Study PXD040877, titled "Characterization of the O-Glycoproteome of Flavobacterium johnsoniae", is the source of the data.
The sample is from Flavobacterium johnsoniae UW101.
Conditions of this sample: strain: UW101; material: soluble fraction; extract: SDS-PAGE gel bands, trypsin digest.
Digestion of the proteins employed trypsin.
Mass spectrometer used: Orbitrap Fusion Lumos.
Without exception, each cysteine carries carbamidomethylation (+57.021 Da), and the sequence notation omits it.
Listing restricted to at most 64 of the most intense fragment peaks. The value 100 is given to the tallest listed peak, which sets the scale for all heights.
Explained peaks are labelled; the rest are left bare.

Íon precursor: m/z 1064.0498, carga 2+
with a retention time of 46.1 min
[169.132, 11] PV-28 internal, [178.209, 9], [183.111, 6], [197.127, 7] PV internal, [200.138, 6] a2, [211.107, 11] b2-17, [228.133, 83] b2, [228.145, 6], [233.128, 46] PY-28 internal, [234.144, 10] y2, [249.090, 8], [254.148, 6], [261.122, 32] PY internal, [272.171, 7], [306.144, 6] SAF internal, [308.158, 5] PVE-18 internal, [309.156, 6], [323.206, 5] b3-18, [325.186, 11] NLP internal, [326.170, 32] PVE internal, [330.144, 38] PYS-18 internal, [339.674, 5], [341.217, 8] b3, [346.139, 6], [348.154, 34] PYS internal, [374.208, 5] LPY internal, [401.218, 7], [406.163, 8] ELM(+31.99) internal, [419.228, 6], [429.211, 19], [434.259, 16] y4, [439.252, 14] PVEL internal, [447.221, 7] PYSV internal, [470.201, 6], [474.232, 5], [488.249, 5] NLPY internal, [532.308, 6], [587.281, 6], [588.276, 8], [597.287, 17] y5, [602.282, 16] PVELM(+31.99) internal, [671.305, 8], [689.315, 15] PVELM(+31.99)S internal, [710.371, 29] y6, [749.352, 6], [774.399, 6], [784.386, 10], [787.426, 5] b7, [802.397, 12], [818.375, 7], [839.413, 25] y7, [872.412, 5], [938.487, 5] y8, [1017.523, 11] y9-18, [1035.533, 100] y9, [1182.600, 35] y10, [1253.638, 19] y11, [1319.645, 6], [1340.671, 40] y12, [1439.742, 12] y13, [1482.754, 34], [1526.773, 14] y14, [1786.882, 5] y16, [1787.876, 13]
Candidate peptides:
* INLPYSVSAFPVELM(+31.99)SLSK	90%
PTMs: dioxidation on M15; Molecular formula: C97H155N21O30S; Calculated monoisotopic mass: 2126.0969 Da; From protein: Helicase HerA-like C-terminal domain-containing protein (Fjoh_0494, A5FMP5); Precursor neutral mass: 2126.085 Da